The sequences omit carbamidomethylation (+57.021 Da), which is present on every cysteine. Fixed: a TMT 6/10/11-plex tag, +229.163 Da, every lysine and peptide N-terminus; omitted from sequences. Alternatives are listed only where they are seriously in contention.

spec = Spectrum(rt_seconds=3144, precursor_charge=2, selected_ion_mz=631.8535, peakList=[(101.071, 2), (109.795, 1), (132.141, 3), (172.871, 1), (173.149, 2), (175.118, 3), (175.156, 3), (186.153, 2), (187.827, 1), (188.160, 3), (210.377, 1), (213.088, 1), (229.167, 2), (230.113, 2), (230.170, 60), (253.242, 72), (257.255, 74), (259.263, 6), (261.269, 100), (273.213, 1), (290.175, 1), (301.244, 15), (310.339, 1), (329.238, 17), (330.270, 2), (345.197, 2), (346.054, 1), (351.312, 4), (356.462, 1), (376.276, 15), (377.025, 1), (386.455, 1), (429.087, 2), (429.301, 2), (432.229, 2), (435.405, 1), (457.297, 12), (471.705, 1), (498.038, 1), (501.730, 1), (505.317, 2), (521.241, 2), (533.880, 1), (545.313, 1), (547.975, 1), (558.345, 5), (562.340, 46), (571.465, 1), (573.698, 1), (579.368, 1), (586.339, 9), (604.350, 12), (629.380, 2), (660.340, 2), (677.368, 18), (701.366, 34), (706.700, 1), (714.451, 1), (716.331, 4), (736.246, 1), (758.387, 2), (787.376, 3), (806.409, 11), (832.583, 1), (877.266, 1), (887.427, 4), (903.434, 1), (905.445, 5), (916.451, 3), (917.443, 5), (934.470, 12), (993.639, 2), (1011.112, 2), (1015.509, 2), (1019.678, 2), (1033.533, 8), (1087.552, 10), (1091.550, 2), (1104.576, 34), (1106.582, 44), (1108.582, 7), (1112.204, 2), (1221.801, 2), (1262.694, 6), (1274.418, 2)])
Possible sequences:
#1 VQEN(deam)GEK (0.99)
Formula: C48[13C]8H93N11[15N]2O19
Calculated mass: 1261.6920 Da
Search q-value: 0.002
Stretches of unproven order: none
Assigned peaks: 230.170 is intact tag, 562.340 is y3, 701.366 is b4, 677.368 is y4, 329.238 is b1, 301.244 is a1, 376.276 is y1, 457.297 is b2, 934.470 is y6, 806.409 is y5, 586.339 is b3, 1262.694 is p, 917.443 is y6-17, 558.345 is a3, 887.427 is b6, 916.451 is y6-18, 758.387 is b5, 429.301 is a2, 660.340 is y4-17, 505.317 is y2, 101.071 is immonium Q, 545.313 is y3-17

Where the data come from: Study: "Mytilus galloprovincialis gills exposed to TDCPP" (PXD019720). Sample species: Mytilus galloprovincialis. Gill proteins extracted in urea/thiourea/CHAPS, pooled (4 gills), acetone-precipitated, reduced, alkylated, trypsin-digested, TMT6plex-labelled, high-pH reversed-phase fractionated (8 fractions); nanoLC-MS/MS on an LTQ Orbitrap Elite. The digest was prepared with trypsin. Measurements were performed with LTQ Orbitrap Elite as the instrument.